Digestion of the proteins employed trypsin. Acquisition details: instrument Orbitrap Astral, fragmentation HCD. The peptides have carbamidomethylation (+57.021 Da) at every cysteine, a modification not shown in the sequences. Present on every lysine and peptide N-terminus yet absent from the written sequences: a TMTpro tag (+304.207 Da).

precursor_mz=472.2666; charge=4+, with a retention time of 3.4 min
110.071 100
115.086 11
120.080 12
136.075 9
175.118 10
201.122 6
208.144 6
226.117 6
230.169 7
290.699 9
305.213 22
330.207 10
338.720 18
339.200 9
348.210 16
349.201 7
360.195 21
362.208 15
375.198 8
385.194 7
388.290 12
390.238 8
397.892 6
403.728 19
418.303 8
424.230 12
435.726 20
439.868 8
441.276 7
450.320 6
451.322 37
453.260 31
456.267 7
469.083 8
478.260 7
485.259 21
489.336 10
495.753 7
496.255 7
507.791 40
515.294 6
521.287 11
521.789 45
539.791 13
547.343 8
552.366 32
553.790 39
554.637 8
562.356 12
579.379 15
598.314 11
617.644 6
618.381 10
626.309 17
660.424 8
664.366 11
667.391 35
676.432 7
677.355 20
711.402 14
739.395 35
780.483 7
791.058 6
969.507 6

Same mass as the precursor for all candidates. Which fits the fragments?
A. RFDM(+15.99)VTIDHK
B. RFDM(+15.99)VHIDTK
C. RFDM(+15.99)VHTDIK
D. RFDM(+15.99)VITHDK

Final answer: B, RFDM(+15.99)VHIDTK. b and y ions matched in the spectrum: 5 for A, 9 for B, 7 for C and 5 for D.

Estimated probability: 99%
Assignments:
ion	m/z
imm H	110.071
imm F	120.080
whole tag	305.213
b3++	362.208
b4++	435.726
y1	451.322
parent-CH4SO++++	456.267
b5++	485.259
y2	552.366
b6++	553.790
y3	667.391
y4	780.483
b5	969.507